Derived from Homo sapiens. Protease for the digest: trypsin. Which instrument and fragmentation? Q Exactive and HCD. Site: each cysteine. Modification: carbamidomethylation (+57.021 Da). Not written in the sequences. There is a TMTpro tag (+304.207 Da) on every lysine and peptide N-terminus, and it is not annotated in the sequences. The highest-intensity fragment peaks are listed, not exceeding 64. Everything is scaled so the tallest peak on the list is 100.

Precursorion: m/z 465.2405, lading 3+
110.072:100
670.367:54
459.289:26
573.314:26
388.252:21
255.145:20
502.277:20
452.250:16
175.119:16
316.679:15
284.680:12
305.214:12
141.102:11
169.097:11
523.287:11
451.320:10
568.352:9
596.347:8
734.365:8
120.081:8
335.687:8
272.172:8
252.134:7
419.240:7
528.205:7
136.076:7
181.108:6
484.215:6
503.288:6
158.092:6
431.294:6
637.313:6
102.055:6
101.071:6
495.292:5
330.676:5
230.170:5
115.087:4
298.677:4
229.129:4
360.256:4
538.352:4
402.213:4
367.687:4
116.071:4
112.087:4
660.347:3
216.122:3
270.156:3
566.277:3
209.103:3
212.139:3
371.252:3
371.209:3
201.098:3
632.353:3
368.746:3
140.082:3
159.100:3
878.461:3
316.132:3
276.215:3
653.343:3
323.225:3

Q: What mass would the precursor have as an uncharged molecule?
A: 1392.700 Da, obtained as 3 × (m/z − 1.00728).

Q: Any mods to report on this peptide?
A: Yes, specifically oxidation on M1 and oxidation on M6.

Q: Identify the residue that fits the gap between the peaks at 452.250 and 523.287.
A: The separation is 71.037, consistent with alanine (A) at residue mass 71.037.

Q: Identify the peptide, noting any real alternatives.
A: M[Oxidation]AHPAM[Oxidation]FPR (almost certain)

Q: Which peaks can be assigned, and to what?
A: {"110.072": "immonium H", "112.087": "immonium R-17", "120.081": "immonium F", "158.092": "y_1-17", "175.119": "y_1", "255.145": "y_2-17", "272.172": "y_2", "305.214": "intact tag", "316.132": "PAM[Oxidation] internal", "330.676": "b_3^2+", "335.687": "y_6-64^2+", "367.687": "y_6^2+", "402.213": "y_3-17", "419.240": "y_3", "452.250": "b_1", "459.289": "b_2-64", "495.292": "a_2", "502.277": "y_4-64", "523.287": "b_2", "566.277": "y_4", "573.314": "y_5-64", "596.347": "b_3-64", "632.353": "a_3", "637.313": "y_5", "660.347": "b_3", "670.367": "y_6-64", "734.365": "y_6", "878.461": "y_8-64"}

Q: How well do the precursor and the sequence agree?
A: The error is +2.1 ppm, given a calculated m/z of 465.2395.